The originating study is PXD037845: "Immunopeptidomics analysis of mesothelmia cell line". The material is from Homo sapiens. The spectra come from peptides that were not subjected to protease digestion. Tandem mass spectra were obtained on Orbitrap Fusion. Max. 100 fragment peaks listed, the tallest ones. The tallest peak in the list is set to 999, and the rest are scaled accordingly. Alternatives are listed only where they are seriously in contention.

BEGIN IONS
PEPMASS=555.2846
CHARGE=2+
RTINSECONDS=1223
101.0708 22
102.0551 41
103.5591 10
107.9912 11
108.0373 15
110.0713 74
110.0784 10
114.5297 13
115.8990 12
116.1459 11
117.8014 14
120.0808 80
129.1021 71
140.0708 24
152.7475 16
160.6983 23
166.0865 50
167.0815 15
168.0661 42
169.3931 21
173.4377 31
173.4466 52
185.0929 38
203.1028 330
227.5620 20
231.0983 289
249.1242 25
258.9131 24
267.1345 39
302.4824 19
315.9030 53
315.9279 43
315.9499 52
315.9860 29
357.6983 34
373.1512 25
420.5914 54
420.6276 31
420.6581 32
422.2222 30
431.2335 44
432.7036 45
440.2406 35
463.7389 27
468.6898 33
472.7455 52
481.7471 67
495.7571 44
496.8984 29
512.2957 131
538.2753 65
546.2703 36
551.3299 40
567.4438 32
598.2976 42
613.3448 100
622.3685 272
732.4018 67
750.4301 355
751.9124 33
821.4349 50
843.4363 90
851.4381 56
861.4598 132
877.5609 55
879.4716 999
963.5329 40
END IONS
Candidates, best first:
1. TEEQARKTF, probability 0.99
PTMs: none
Formula: C47H76N14O17
Monoisotopic mass: 1108.5513 Da
Bonds covered: 6 of 8
Protein match: Disks large homolog 1 (DLG1, Q12959)
Order taken from the database: T1-E2, R6-K7
Assigned peaks: 101.0708 immonium Q | 102.0551 immonium E | 120.0808 immonium F | 166.0865 y1 | 203.1028 a2 | 231.0983 b2 | 249.1242 y2-H2O | 267.1345 y2 | 422.2222 b7^2 | 431.2335 y7-H2O^2 | 440.2406 y7^2 | 463.7389 b8-H2O^2 | 472.7455 b8^2 | 495.7571 y8-H2O^2 | 551.3299 y4 | 622.3685 y5 | 750.4301 y6 | 843.4363 b7 | 861.4598 y7-H2O | 879.4716 y7